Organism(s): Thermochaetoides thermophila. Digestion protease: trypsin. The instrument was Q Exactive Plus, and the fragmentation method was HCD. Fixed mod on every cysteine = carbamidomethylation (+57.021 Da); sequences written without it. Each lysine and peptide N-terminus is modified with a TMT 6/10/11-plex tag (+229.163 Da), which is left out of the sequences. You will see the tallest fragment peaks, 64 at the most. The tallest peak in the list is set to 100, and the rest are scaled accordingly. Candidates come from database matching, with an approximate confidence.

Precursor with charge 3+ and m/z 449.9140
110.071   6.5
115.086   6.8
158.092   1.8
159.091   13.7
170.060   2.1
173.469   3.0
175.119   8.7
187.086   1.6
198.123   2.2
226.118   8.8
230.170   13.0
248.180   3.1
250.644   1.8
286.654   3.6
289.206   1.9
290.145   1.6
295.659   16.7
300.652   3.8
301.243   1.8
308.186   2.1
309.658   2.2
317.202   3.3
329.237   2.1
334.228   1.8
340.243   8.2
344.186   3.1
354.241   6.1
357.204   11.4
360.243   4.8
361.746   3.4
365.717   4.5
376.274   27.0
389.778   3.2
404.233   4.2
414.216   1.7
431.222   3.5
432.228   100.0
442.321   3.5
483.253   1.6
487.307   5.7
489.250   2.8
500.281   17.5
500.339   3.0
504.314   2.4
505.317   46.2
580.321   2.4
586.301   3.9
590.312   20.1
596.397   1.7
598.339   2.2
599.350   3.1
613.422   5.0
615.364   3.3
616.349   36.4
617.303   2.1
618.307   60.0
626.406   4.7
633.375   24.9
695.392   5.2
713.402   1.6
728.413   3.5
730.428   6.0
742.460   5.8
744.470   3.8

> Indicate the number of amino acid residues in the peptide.
Residues: 7.

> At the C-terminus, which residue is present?
Lysine, written K.

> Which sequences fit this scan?
SDWPQEK (0.99)

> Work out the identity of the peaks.
| m/z | ion |
|---|---|
| 159.091 | Imm-W |
| 198.123 | int PQ-CO |
| 226.118 | int PQ |
| 230.170 | whole tag |
| 289.206 | a1 |
| 308.186 | y3-H2O²⁺ |
| 317.202 | b1 |
| 357.204 | y4-NH3²⁺ |
| 365.717 | y4²⁺ |
| 376.274 | y1 |
| 404.233 | a2 |
| 414.216 | b2-H2O |
| 432.228 | b2 |
| 487.307 | y2-H2O |
| 505.317 | y2 |
| 590.312 | a3 |
| 615.364 | y3-H2O |
| 616.349 | y3-NH3 |
| 618.307 | b3 |
| 633.375 | y3 |
| 713.402 | y4-NH3 |
| 730.428 | y4 |

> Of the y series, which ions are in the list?
y1, y2, y3 and y4.